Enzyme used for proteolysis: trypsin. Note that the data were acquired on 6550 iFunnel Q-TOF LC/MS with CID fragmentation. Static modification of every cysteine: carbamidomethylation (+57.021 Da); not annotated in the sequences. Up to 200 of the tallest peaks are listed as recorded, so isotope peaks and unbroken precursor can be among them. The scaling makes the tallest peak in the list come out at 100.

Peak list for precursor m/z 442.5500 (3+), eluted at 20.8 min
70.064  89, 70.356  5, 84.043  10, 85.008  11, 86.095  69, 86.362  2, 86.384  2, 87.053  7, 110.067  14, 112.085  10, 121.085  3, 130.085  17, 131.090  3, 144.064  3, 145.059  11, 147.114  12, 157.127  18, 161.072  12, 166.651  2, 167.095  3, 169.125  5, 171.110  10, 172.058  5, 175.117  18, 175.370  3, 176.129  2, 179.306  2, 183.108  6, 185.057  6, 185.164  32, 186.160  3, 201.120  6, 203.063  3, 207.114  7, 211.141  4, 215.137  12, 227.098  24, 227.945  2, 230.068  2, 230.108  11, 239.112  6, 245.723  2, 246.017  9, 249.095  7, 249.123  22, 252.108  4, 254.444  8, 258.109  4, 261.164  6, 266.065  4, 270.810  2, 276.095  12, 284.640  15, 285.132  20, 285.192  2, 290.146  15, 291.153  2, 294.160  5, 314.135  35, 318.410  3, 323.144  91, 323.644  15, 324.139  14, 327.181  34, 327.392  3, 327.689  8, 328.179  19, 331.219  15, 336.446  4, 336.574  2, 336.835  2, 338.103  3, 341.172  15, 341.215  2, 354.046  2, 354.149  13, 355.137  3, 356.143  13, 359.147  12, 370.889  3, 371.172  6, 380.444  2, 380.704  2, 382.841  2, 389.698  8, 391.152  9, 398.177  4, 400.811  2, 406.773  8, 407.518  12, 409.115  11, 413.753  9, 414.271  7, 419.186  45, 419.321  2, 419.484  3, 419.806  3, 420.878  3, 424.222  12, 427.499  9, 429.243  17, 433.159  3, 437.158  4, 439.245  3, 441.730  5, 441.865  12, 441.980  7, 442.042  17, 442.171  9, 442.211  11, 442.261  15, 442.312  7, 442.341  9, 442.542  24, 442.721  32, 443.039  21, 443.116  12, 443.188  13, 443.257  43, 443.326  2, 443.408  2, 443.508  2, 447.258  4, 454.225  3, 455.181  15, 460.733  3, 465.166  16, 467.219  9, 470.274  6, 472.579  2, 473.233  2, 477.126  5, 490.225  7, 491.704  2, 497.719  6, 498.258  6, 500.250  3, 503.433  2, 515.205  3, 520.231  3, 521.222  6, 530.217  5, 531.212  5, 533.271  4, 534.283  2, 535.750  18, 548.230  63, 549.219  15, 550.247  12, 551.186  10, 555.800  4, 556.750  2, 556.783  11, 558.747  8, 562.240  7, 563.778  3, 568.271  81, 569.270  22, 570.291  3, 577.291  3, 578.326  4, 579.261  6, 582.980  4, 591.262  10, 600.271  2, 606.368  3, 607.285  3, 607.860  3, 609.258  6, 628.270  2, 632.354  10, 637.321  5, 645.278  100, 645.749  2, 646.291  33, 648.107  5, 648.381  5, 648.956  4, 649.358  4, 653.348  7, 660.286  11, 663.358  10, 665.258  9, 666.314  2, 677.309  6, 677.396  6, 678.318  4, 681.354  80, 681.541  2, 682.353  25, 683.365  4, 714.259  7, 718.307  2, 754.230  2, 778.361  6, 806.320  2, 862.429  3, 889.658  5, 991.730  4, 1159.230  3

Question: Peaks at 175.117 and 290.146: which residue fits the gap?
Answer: Between the peaks lies a gap of 115.029, matching aspartate (D), for which the residue mass is 115.027.

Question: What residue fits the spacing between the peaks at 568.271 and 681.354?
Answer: With a residue mass of 113.084, leucine or isoleucine (L/I) matches the gap of 113.083.

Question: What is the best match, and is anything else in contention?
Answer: LTHTDIPEEDR (99%)

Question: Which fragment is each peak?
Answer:
645.28 y5
323.14 y5²⁺
70.06 imm(P)
568.27 b5
681.35 b6
86.10 imm(L/I)
548.23 y4
419.19 y3
314.14 y5-H2O²⁺
682.35 b6 M+1
569.27 b5 M+1
175.12 y1
323.64 y5²⁺ M+1
290.15 y2
284.64 b5²⁺
356.14 PEE internal
215.14 b2
663.36 b6-H2O
84.04 imm(E-H2O)
371.17 y6-NH3²⁺
239.11 TH internal
531.21 y4-NH3
530.22 y4-H2O
454.23 b8²⁺
291.15 y2 M+1
380.70 b7-H2O²⁺

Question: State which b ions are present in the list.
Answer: b2, b5, b6 and b8.

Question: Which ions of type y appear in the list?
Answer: y1, y2, y3, y4 and y5.

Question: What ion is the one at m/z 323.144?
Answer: Ion y5²⁺ is the peak at m/z 323.144: the last 5 residues (PEEDR), charge 2+.